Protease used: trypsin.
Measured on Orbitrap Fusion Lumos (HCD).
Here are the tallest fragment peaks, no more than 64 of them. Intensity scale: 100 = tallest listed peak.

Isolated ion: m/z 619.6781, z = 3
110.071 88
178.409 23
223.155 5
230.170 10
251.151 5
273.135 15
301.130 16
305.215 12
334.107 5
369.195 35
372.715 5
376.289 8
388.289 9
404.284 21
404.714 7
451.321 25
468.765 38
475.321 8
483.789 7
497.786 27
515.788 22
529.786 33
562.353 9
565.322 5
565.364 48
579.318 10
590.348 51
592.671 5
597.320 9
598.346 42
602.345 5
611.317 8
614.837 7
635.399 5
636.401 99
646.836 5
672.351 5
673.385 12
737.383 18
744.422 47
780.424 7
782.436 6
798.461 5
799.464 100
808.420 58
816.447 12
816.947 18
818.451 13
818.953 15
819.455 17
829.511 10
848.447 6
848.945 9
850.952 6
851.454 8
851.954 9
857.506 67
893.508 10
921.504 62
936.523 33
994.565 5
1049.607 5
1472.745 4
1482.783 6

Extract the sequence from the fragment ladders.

The precursor at m/z 619.6781 with charge 3+ has a neutral mass of 1856.012 Da.

Beginning at water plus a proton (19.018), read the y ions from the C-terminus:
y1 451.321: +432.303 = K(+304.21)
y2 565.364: +114.043 = N
y3 636.401: +71.037 = A
y4 799.464: +163.063 = Y
y5 936.523: +137.059 = H
y6 1049.607: +113.084 = L/I
Last y ion to whole peptide (MH+): 807.41 = a gap, not read here

b fragments, read from the N-terminus, starting with one proton (1.007):
b1 404.284: +403.277 = V with the terminal +304.21
b2 475.321: +71.037 = A
b3 590.348: +115.027 = D
b4 737.383: +147.035 = M(+15.99)
b5 808.420: +71.037 = A
b6 921.504: +113.084 = L/I

For the matched peptide, [+304.2071]-VADM[+15.9949]ALHYANK[+304.2071], the calculated mass is 1856.011 Da. Telling L from I takes more than these masses.

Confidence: 0.99
Assigned peaks: 110.071 immonium H; 223.155 internal-LH-CO; 251.151 internal-LH; 273.135 internal-HY-CO; 301.130 internal-HY; 305.215 tag ion; 334.107 internal-ADM[+15.9949]; 376.289 a1; 404.284 b1; 451.321 y1; 468.765 y5²⁺; 475.321 b2; 529.786 b7²⁺; 562.353 a3; 565.364 y2; 590.348 b3; 598.346 precursor-CH4SO³⁺; 611.317 b8²⁺; 636.401 y3; 646.836 b9²⁺; 673.385 b4-CH4SO; 737.383 b4; 744.422 b5-CH4SO; 780.424 a5; 782.436 y4-NH3; 799.464 y4; 808.420 b5; 857.506 b6-CH4SO; 893.508 a6; 921.504 b6; 936.523 y5; 994.565 b7-CH4SO; 1049.607 y6